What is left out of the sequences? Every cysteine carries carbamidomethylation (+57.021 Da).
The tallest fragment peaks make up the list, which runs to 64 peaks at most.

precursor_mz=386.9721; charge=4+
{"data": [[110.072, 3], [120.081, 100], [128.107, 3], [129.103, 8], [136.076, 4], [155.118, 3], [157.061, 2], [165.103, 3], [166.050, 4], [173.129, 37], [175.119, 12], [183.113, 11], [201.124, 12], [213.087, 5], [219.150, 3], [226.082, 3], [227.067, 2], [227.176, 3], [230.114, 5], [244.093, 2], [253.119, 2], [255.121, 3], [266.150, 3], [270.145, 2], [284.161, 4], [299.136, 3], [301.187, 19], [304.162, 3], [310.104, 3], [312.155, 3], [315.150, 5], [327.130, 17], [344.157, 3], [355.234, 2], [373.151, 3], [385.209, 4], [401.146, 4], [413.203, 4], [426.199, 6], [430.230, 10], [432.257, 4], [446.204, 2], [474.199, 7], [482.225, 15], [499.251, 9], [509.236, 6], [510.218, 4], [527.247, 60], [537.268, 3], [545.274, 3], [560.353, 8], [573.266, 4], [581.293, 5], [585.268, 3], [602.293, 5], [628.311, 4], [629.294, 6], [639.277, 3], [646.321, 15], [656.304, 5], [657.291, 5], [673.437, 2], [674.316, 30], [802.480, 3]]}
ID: SLLSNLDEIKKER
Posterior probability: 0.99
Other possibilities: -
Modifications: none | Formula: C66H117N19O23 | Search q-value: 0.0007 | Taxon: Mus musculus | Measured neutral mass: 1543.859 Da | Residues the ladder does not order: S1-L2, L3-D7
Annotation: 173.129 a2, 175.119 y1, 201.124 b2, 183.113 b2-H2O, 560.353 y4, 432.257 y3, 304.162 y2, 802.480 y6, 673.437 y5

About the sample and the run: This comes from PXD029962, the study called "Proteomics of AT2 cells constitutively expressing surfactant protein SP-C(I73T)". The sample derives from Mus musculus. Experimental condition: strain: C57BL/6J; material: isolated lung alveolar type 2 cells; genotype: wild type (WT/CreERT). Digestion: trypsin. Which instrument and fragmentation? Q Exactive HF and HCD.